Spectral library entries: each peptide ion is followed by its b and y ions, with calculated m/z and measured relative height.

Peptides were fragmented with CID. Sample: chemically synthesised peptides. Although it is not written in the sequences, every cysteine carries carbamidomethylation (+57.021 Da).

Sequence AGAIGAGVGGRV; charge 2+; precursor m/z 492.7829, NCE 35
200.103   13 "b3"
274.187   2 "y2"
313.187   20 "b4"
331.209   17 "y3"
370.208   14 "b5"
388.230   60 "y4"
393.235   23 "y9(2+)"
428.754   7 "y10(2+)"
434.243   98 "b11(2+)"
441.246   30 "b6"
457.264   2 "y11(2+)"
487.299   7 "y5"
498.267   1 "b7"
544.320   59 "y6"
597.336   37 "b8"
615.357   23 "y7"
654.357   9 "b9"
672.379   100 "y8"
711.378   2 "b10"
785.463   7 "y9"
867.480   2 "b11"

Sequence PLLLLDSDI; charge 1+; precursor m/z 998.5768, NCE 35
324.228   9 "b3"
437.312   15 "b4"
550.396   17 "b5"
562.272   3 "y5"
665.423   33 "b6"
675.356   11 "y6"
752.455   16 "b7"
788.440   9 "y7"
867.482   100 "b8"

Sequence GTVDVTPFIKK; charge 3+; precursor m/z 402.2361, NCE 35
159.076   7 "b2"
316.710   10 "y5(2+)"
367.234   4 "y6(2+)"
388.292   2 "y3"
416.768   4 "y7(2+)"
474.282   25 "y8(2+)"
523.816   100 "y9(2+)"
535.360   1 "y4"
632.413   5 "y5"

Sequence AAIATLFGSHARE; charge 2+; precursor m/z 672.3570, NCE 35
256.166   3 "b3"
304.162   2 "y2"
327.203   2 "b4"
375.199   5 "y3"
402.193   1 "y7(2+)"
428.250   4 "b5"
485.261   1 "b10(2+)"
509.259   6 "y9(2+)"
512.258   7 "y4"
541.334   7 "b6"
544.778   21 "y10(2+)"
599.290   100 "y5"
601.320   14 "y11(2+)"
636.838   8 "y12(2+)"
656.311   24 "y6"
688.403   2 "b7"
745.424   2 "b8"
803.379   32 "y7"
832.456   2 "b9"
916.464   10 "y8"
969.515   4 "b10"
1017.511   9 "y9"
1040.552   3 "b11"
1088.548   9 "y10"
1196.653   8 "b12"

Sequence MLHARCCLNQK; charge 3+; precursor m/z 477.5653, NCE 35
245.132   7 "b2"
382.191   12 "b3"
385.183   3 "b6(2+)"
389.214   1 "y3"
453.228   1 "b4"
489.734   6 "y7(2+)"
521.741   3 "b8(2+)"
525.253   38 "y8(2+)"
578.762   7 "b9(2+)"
593.782   100 "y9(2+)"
642.792   13 "b10(2+)"
650.324   41 "y10(2+)"

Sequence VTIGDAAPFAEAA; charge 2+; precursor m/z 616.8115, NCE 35
201.123   4 "b2"
290.135   4 "y3"
314.207   2 "b3"
361.172   4 "y4"
371.229   4 "b4"
486.256   21 "b5"
508.240   12 "y5"
557.293   54 "b6"
605.293   100 "y6"
628.330   58 "b7"
676.330   44 "y7"
725.383   4 "b8"
747.367   12 "y8"
862.394   4 "y9"
872.451   15 "b9"
919.416   10 "y10"
943.488   17 "b10"
1072.531   54 "b11"
1143.568   2 "b12"

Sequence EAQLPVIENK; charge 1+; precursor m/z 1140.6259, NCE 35
329.146   1 "b3"
390.198   3 "y3"
442.230   4 "b4"
503.282   18 "y4"
539.282   2 "b5"
638.351   11 "b6"
699.404   100 "y6"
751.435   16 "b7"
812.488   19 "y7"
880.477   15 "b8"
940.546   5 "y8"
994.520   5 "b9"
1011.583   7 "y9"

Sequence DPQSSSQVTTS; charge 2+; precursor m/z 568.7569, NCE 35
207.098   25 "y2"
308.145   31 "y3"
407.214   12 "y4"
428.178   12 "b4"
515.210   31 "b5"
535.272   12 "y5"
602.242   6 "b6"
622.304   25 "y6"
709.336   6 "y7"
730.300   25 "b7"
796.368   12 "y8"
829.369   100 "b8"
930.416   75 "b9"

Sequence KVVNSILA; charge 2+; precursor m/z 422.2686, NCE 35
203.139   23 "y2"
316.223   1 "y3"
321.203   10 "b6(2+)"
327.239   5 "b3"
377.745   100 "b7(2+)"
403.255   2 "y4"
441.282   3 "b4"
517.298   5 "y5"
528.314   2 "b5"
616.366   2 "y6"
641.398   60 "b6"
754.482   45 "b7"

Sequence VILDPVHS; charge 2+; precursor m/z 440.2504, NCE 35
213.160   37 "b2"
243.109   3 "y2"
326.244   7 "b3"
334.174   3 "y6(2+)"
387.729   2 "b7(2+)"
390.716   2 "y7(2+)"
554.257   16 "y5"
667.341   100 "y6"
780.425   2 "y7"